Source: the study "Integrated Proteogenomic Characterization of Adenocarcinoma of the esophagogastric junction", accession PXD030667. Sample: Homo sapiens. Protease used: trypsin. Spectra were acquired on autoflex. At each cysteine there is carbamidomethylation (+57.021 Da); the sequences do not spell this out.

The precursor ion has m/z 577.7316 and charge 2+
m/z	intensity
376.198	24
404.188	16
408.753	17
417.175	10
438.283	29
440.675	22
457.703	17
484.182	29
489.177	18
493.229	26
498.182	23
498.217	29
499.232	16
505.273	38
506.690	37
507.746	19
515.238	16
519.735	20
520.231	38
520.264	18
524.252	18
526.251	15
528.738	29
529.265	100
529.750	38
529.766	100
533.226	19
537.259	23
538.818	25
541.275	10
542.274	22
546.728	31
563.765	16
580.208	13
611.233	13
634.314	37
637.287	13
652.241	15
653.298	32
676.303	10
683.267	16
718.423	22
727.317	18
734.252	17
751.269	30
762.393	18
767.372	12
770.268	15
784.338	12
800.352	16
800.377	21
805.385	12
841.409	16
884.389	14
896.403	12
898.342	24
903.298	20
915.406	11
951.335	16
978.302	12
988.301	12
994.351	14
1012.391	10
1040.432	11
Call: AANFENHS[+79.9663]GK
Match probability: 99%
Modified residues: phosphorylation on S8
Molecular formula: C45H68N15O19P
Mass error: -5.8 ppm
Explained intensity: 28%
Bonds covered: 6 of 9
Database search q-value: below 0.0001
Source protein: Vinculin (VCL, P18206)
Residues: 630-639
Taxon: Homo sapiens
Observed mass: 1153.449 Da
Order taken from the database: N6-H7, G9-K10
What each peak is: 506.690 is y8^2+, 653.298 is y6-H3PO4, 751.269 is y6, 528.738 is precursor-H3PO4^2+, 493.229 is y9-H3PO4^2+, 898.342 is y7, 376.198 is a4, 498.182 is y8-NH3^2+, 440.675 is y7-H2O^2+, 800.377 is y7-H3PO4, 533.226 is b5, 524.252 is y5-H3PO4, 734.252 is y6-NH3, 457.703 is y8-H3PO4^2+, 951.335 is b8, 404.188 is b4, 784.338 is b7, 1012.391 is y8